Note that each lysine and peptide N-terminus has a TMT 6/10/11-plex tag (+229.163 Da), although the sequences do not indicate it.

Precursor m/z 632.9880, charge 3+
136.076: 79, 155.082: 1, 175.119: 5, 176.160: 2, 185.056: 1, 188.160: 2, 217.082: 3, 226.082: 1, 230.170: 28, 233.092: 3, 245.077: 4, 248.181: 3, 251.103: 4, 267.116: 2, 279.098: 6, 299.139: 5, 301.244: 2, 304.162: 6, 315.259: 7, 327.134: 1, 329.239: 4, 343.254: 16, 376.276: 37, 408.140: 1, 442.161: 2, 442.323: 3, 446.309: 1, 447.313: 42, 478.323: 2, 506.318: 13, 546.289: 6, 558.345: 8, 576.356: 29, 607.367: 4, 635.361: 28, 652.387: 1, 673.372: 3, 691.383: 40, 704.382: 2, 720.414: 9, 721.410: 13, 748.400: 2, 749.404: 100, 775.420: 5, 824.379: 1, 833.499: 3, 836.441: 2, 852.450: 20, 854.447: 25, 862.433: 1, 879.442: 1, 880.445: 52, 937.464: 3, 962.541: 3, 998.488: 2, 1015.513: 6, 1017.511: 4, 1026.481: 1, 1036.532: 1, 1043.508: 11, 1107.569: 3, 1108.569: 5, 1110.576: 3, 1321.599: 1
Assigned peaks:
| m/z | ion |
|---|---|
| 136.076 | Y immonium |
| 217.082 | DE-CO internal |
| 230.170 | tag ion |
| 245.077 | DE internal |
| 251.103 | YD-CO internal |
| 279.098 | YD internal |
| 299.139 | YY-CO internal |
| 315.259 | a1 |
| 327.134 | YY internal |
| 343.254 | b1 |
| 376.276 | y1 |
| 408.140 | YDE internal |
| 442.161 | YYD internal |
| 447.313 | y2 |
| 478.323 | a2 |
| 506.318 | b2 |
| 558.345 | y3-H2O |
| 576.356 | y3 |
| 607.367 | a3 |
| 635.361 | b3 |
| 673.372 | y4-H2O |
| 691.383 | y4 |
| 721.410 | a4 |
| 749.404 | b4 |
| 836.441 | y5-H2O |
| 852.450 | a5 |
| 854.447 | y5 |
| 862.433 | b5-H2O |
| 880.445 | b5 |
| 1015.513 | a6 |
| 1017.511 | y6 |
| 1026.481 | b6-NH3 |
| 1043.508 | b6 |
| 1321.599 | b8 |
Sequence: IYENMYYDEAK
Confidence: 0.99
Alternative assignments: none
Modified residues: only the fixed ones | Molecular formula: C81[13C]8H131N15[15N]2O26S | Bond coverage: 10 of 10 | Observed mass: 1895.942 Da | Order not fixed by the main ion series: none
Probable co-eluting peptide: VLYDLEER (2+, m/z 633.35): y1 175.119, y2 304.162, b2 442.323, y4 546.289, b4 720.414, y6 824.379, b5 833.499, y7 937.464, b6 962.541

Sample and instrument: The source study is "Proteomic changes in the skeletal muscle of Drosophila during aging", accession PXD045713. Sample from Drosophila melanogaster. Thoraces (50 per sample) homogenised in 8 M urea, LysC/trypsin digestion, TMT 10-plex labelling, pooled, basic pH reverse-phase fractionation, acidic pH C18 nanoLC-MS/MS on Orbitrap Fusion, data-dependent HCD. Sample conditions: run type: fraction series; strain: w1118; material: thorax (skeletal muscle), male; mixed conditions: age 1 week and 8 weeks; fraction: 15. The protease here was trypsin. How were the spectra acquired? On Orbitrap Fusion, using HCD.